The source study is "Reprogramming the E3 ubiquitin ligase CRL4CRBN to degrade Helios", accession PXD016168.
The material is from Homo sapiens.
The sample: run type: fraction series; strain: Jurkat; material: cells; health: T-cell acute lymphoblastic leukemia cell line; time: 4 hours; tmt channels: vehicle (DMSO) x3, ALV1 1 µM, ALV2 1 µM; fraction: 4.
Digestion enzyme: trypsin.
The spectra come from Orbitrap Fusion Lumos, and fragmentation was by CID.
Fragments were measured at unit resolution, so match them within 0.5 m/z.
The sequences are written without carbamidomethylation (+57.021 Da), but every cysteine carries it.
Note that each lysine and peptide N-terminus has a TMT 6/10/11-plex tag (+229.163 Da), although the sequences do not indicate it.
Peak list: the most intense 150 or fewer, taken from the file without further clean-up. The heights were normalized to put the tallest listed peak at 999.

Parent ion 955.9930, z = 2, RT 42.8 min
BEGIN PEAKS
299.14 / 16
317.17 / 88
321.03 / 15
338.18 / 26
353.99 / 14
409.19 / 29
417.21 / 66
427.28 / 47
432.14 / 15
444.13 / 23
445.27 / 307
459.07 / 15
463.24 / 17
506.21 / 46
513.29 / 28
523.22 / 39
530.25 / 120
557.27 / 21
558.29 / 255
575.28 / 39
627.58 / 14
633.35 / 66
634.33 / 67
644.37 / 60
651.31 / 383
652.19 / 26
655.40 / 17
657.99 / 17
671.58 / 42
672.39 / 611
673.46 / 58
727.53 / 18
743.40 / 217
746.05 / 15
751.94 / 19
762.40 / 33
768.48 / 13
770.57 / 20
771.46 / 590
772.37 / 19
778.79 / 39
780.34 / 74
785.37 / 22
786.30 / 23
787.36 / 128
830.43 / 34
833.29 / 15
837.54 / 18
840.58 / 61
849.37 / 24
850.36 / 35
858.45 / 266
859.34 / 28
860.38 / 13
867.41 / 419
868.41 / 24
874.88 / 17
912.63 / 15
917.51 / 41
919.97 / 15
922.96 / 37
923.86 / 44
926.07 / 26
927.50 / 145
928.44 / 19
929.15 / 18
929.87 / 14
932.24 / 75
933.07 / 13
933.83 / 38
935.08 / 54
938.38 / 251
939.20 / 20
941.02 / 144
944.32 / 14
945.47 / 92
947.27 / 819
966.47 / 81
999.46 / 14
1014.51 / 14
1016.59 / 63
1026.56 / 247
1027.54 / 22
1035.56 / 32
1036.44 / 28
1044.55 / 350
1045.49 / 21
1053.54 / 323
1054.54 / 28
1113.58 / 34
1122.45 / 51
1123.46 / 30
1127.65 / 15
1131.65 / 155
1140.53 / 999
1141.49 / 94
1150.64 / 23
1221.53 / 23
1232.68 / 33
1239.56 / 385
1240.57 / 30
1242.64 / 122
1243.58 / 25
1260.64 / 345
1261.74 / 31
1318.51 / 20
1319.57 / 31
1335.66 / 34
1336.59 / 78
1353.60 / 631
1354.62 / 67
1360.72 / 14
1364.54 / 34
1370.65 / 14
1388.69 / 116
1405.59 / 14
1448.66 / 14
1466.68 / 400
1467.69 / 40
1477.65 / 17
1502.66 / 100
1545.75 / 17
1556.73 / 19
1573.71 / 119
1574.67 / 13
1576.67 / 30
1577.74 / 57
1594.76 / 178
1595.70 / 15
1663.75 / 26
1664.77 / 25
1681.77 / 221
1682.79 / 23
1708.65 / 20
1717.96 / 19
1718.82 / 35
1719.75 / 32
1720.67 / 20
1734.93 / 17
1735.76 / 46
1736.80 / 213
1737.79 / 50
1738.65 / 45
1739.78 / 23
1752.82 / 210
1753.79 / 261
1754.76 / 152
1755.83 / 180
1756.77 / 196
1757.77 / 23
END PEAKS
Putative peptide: SQLNVSSVSEQNAYR, probability 99%
PTMs: only the fixed ones
Chemical formula: C77[13C]4H132N23[15N]O29
Calculated monoisotopic mass: 1909.9697 Da
Error: +0.9 ppm
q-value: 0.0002
From protein: Nucleic acid dioxygenase ALKBH1 (ALKBH1, Q13686)
Location: 65-79
Observed mass: 1909.971 Da
Residues whose order the peaks leave open: none
Marked peaks: 317.17 b1, 338.18 y2, 409.19 y3, 417.21 a2, 427.28 b2-H2O, 445.27 b2, 506.21 y4-NH3, 523.22 y4, 530.25 a3, 558.29 b3, 633.35 y5-H2O, 634.33 y5-NH3, 644.37 a4, 651.31 y5, 652.19 y5 isotope, 672.39 b4, 673.46 b4 isotope, 743.40 a5, 762.40 y6-H2O, 771.46 b5, 772.37 b5 isotope, 780.34 y6, 830.43 a6, 840.58 b6-H2O, 849.37 y7-H2O, 850.36 y7-NH3, 858.45 b6, 859.34 b6 isotope, 867.41 y7, 868.41 y7 isotope, 917.51 a7, 927.50 b7-H2O, 945.47 b7, 947.27 prec-H2O++, 966.47 y8, 1016.59 a8, 1026.56 b8-H2O, 1035.56 y9-H2O, 1044.55 b8, 1045.49 b8 isotope, 1053.54 y9, 1054.54 y9 isotope, 1113.58 b9-H2O, 1122.45 y10-H2O, 1131.65 b9, 1140.53 y10, 1141.49 y10 isotope, 1221.53 y11-H2O, 1232.68 a10, 1239.56 y11, 1240.57 y11 isotope, 1242.64 b10-H2O, 1260.64 b10, 1261.74 b10 isotope, 1335.66 y12-H2O, 1336.59 y12-NH3, 1353.60 y12, 1354.62 y12 isotope, 1388.69 b11, 1466.68 y13, 1467.69 y13 isotope, 1502.66 b12, 1573.71 b13, 1574.67 b13 isotope, 1576.67 y14-H2O, 1577.74 y14-NH3, 1594.76 y14, 1595.70 y14 isotope, 1718.82 b14-H2O, 1736.80 b14, 1737.79 b14 isotope